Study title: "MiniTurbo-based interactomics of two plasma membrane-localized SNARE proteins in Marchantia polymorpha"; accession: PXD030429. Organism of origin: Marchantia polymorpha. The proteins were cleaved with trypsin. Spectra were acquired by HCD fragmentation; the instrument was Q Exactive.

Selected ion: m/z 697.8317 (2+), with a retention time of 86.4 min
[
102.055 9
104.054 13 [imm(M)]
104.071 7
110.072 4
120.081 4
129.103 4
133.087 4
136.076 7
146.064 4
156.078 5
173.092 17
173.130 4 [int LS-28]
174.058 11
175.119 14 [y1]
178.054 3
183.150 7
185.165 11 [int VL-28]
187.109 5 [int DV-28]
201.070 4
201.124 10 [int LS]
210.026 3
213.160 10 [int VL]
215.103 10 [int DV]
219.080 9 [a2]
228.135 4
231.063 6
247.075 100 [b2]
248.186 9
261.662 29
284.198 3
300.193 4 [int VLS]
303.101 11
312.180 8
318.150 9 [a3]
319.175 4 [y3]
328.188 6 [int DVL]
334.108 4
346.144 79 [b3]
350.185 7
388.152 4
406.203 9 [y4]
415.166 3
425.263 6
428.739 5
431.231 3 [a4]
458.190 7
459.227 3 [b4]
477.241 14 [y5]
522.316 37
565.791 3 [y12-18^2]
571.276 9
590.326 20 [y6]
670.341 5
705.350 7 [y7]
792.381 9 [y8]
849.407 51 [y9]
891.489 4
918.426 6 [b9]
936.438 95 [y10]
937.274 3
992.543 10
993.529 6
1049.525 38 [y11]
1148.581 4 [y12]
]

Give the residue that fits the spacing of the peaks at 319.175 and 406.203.
The distance between the peaks is 87.028, which fits the residue mass of serine (S), 87.032.

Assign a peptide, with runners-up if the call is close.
{"MDVLSGSDIASGSR": "very strong, 99%"}